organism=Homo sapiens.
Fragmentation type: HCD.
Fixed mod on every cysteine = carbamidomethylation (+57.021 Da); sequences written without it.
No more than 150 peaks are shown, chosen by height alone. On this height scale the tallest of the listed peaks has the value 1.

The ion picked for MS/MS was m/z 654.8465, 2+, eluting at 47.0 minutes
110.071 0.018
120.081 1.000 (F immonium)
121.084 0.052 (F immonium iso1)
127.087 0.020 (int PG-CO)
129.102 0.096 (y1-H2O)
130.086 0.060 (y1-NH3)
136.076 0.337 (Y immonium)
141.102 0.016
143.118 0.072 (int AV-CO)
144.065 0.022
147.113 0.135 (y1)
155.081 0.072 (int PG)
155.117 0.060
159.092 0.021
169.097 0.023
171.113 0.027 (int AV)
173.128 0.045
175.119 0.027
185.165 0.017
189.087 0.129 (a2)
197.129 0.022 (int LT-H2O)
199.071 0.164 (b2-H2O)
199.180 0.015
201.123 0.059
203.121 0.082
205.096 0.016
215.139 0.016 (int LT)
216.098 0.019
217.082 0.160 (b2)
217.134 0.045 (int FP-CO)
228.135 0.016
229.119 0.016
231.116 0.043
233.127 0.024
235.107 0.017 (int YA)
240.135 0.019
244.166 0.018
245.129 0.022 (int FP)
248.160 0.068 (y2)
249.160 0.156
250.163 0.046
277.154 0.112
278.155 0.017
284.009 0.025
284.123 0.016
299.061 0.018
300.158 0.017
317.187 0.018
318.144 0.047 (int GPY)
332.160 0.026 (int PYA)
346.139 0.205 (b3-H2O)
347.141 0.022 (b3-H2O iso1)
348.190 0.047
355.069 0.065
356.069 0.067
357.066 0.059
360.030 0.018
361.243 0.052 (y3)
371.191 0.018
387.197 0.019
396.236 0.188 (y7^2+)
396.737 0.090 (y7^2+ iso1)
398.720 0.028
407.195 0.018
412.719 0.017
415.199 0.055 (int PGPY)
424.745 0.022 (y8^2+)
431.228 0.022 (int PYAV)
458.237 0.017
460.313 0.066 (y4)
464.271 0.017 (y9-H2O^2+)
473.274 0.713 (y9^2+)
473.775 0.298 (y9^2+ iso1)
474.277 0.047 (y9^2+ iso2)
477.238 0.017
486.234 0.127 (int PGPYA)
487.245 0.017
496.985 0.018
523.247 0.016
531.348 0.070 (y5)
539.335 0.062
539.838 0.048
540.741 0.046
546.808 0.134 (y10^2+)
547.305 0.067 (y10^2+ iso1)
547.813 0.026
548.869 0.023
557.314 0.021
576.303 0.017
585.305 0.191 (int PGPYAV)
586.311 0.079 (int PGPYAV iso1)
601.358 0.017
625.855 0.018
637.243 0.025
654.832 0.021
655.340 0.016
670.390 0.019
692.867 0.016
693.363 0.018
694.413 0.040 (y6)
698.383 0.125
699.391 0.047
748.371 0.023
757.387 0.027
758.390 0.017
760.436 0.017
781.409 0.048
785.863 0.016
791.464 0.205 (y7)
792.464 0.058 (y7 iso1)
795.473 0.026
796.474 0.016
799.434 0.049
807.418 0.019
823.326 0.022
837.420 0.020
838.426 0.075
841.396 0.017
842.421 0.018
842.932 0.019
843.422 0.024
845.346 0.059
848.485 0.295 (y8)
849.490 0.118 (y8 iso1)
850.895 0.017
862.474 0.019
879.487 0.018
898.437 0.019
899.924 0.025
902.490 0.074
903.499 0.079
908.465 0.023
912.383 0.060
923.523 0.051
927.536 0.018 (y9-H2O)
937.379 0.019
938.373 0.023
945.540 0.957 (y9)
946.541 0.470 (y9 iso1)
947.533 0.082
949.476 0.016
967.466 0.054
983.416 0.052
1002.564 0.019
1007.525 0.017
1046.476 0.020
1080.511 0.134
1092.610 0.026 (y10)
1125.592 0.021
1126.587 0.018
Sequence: DTFPGPYAVLTK, secure, 99%
PTMs: none | Chemical formula: C62H93N13O18 | Precursor mass error: +1.8 ppm | Intensity explained: 68% | Bond coverage: 10 of 11 | Source protein: H2.0-like homeobox protein (HLX, Q14774) | Position in protein: 254-265 | Precursor neutral mass: 1307.678 Da | Order not fixed by the main ion series: D1-T2